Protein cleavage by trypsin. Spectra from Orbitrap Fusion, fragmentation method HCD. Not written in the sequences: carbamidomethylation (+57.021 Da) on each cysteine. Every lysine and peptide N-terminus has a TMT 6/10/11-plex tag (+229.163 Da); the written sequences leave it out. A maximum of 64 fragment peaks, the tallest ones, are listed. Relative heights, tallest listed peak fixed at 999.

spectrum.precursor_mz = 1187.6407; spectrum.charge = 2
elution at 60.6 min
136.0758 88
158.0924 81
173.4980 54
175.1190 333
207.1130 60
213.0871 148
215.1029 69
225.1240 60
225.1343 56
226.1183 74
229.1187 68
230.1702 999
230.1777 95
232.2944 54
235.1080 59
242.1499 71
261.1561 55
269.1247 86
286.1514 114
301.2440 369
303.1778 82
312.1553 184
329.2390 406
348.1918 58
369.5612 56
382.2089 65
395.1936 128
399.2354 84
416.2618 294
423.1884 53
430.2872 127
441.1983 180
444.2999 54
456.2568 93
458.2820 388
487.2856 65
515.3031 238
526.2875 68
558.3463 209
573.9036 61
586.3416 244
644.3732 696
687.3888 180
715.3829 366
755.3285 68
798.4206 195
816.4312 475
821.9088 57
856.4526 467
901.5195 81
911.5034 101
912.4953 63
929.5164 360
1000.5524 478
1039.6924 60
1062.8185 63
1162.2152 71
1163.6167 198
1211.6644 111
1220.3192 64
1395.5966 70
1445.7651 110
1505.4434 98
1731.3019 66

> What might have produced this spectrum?
VEGAETLAYLIEPDVELQR
Confidence: very high, 99%

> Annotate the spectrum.
y1 at 175.12 | y2 at 303.18 | y3 at 416.26 | y5 at 644.37 | y7 at 856.45 | y10 at 1211.66 | y12 at 1445.77 | b1 at 329.24 | b2 at 458.28 | b3 at 515.30 | b4 at 586.34 | b5 at 715.38 | b6 at 816.43 | b7 at 929.52 | b8 at 1000.55 | b9 at 1163.62 | y1-NH3 at 158.09 | y2-NH3 at 286.15 | y3-NH3 at 399.24 | b6-H2O at 798.42 | b7-H2O at 911.50 | a1 at 301.24 | a2 at 430.29 | a4 at 558.35 | a5 at 687.39 | a7 at 901.52 | internal-AY-CO at 207.11 | internal-PD at 213.09 | internal-DV at 215.10 | internal-VE at 229.12 | internal-AY at 235.11 | internal-LQ at 242.15 | internal-PDV at 312.16 | internal-LAY at 348.19 | internal-EPDV at 441.20 | Imm-Y at 136.08 | tag ion at 230.17

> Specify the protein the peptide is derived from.
Armadillo repeat-containing protein 8 (Armc8, F1M943), residues 298 to 316 (shared; other genes: 1).